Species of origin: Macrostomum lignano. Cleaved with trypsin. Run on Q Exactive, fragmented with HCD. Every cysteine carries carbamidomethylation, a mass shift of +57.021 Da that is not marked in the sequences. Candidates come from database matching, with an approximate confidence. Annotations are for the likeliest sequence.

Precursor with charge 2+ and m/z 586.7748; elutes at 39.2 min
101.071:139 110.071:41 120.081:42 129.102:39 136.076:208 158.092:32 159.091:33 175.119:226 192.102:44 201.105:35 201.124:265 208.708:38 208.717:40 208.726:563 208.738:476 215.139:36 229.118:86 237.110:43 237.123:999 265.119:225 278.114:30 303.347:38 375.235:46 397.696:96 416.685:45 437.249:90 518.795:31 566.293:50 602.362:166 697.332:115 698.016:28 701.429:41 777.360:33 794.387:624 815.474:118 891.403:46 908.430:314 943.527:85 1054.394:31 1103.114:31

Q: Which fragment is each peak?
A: 175.119 -> y1 +R | 437.249 -> y3 +YV | 566.293 -> y4 +E | 697.332 -> y5 +M | 794.387 -> y6 +P | 397.696 -> y6(2+) | 908.430 -> y7 +N | 265.119 -> b2 +TY | 158.092 -> y1-NH3 | 777.360 -> y6-NH3 | 891.403 -> y7-NH3 | 237.123 -> a2 | 278.114 -> internal YN | 136.076 -> immonium Y

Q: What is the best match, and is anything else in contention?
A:
* TYNPMEYVR	0.99

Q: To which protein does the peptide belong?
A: Vitellogenin domain-containing protein (BOX15_Mlig024341g3, A0A267GF58), residues 1044 to 1052; the same sequence is also encoded elsewhere (other genes: 4).

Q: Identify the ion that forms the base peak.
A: The ion a2 gives the peak at m/z 237.123; it corresponds to the first 2 residues (TY), charge 1+, minus CO.

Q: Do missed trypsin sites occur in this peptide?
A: The peptide contains none.